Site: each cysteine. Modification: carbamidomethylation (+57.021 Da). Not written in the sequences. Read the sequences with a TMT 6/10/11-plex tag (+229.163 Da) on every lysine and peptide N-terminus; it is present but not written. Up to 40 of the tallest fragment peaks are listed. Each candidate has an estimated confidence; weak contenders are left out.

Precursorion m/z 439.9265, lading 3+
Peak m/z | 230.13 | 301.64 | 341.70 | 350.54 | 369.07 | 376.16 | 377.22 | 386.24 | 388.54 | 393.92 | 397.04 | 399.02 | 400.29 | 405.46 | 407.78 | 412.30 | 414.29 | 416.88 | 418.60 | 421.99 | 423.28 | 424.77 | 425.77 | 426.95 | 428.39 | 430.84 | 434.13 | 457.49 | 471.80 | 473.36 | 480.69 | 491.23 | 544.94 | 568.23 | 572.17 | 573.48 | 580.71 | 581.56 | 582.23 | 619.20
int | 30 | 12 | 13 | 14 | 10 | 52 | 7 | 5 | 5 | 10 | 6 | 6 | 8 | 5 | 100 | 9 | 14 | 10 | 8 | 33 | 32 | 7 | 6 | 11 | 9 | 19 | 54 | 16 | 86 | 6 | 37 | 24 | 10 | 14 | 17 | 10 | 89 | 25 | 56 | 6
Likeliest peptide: RAQNQDK
Probability: 0.98
Precursor mass error: +0.8 ppm
Explained intensity: 32%
Bonds covered: 4 of 6
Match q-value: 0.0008
From protein: ATP synthase mitochondrial F1 complex assembly factor 1 (Atpaf1, Q811I0)
Protein positions: 317-323
Observed mass: 1316.758 Da
Order not fixed by the main ion series: A2-N4
Peak identities:
471.80 b6 2+
434.13 parent-H2O 3+
376.16 y1
491.23 y2
414.29 b5 2+
350.54 b4 2+
568.23 b3-NH3
377.22 y1 M+1
473.36 y2-H2O
619.20 y3
386.24 b1

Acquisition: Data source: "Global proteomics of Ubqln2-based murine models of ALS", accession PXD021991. The study covers Homo sapiens and Mus musculus. Experimental condition: material: hippocampus; tmt channels: Ubqln2 knockout and wild type littermates mixed; method: TMT10-plex SPS-MS3, Orbitrap Fusion; fraction: 1. Digestion of the proteins employed trypsin. Fragmentation = CID. Low-resolution MS/MS; allow 0.5 m/z on fragment masses.